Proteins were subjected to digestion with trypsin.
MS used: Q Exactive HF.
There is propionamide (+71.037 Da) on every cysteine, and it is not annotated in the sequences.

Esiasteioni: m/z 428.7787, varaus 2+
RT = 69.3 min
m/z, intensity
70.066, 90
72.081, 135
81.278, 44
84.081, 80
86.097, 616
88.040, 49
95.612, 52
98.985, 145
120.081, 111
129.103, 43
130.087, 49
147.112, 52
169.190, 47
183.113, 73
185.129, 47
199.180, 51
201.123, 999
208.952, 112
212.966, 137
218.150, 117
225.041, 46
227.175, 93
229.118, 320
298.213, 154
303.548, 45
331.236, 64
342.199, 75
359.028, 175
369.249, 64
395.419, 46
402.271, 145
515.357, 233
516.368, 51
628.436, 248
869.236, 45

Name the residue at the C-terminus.
Lysine, symbol K.

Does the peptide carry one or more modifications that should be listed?
None.

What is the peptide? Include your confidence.
DLLLALAK (0.99)

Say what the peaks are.
  84.081 K-NH3 immonium
  86.097 L/I immonium
  88.040 a1
  129.103 y1-H2O
  130.087 y1-NH3
  147.112 y1
  185.129 internal-LA
  199.180 internal-LL-CO
  201.123 a2
  218.150 y2
  227.175 internal-LL
  229.118 b2
  298.213 internal-LLA
  331.236 y3
  342.199 b3
  369.249 internal-LALA
  402.271 y4
  515.357 y5
  628.436 y6